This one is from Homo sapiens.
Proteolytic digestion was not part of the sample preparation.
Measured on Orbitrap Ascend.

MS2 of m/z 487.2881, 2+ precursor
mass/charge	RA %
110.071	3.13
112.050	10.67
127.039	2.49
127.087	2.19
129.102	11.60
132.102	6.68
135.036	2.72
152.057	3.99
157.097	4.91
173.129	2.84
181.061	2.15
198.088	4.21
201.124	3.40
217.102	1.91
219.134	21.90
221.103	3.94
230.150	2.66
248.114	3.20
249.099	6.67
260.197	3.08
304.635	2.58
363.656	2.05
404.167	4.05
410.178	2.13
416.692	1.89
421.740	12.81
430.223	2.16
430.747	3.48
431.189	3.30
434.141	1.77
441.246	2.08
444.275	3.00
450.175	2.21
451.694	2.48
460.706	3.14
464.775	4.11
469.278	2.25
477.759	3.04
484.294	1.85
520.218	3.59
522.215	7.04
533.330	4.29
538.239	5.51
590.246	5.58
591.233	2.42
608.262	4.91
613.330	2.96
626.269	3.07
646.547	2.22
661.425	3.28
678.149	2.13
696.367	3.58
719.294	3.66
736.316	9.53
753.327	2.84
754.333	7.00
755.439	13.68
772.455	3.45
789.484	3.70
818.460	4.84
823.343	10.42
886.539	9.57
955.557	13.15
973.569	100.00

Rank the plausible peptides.
SPQKATTKL 99%

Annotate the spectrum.
132.102 (y1+); 157.097 (a2+); 260.197 (y2+); 421.740 (b8++); 441.246 (b4+); 533.330 (y5+); 613.330 (b6+); 661.425 (y6+); 696.367 (b7-H2O+); 772.455 (y7-NH3+); 789.484 (y7+); 886.539 (y8+); 973.569 (parent+)

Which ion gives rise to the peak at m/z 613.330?
The ion observed at m/z 613.330 is b6+. It represents the first 6 residues (SPQKAT), charge 1+.

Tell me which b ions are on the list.
b4, b6 and b8.